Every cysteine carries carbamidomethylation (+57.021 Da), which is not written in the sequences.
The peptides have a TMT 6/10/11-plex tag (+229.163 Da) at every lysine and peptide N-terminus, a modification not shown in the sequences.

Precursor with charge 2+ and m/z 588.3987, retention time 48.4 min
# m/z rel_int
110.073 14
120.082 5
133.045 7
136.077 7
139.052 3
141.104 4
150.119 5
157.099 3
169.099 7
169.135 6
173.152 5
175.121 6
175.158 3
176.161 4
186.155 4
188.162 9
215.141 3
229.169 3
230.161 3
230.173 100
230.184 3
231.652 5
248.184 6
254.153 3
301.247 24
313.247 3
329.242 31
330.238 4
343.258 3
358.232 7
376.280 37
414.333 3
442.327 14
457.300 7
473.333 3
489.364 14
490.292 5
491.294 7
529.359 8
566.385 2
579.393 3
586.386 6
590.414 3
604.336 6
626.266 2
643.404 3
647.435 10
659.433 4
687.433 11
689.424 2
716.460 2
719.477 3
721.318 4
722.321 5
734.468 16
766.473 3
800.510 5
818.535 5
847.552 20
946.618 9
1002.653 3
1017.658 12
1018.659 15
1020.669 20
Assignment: VLSGTLK (prob. 0.99)
PTMs: only the fixed ones
Theoretical neutral mass: 1174.7691 Da
Precursor neutral mass: 1174.783 Da
Order taken from the database: none
Peaks accounted for: 230.17 = whole tag, 301.25 = a1, 329.24 = b1, 376.28 = y1, 414.33 = a2, 442.33 = b2, 489.36 = y2, 529.36 = b3, 579.39 = prec-H2O^2+, 586.39 = b4, 590.41 = y3, 647.44 = y4, 659.43 = a5, 687.43 = b5, 716.46 = y5-H2O, 734.47 = y5, 800.51 = b6, 847.55 = y6

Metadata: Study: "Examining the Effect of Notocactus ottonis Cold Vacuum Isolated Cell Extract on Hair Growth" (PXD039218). Peptides were generated by digestion with trypsin. Tandem mass spectra were obtained on Q Exactive by means of HCD fragmentation.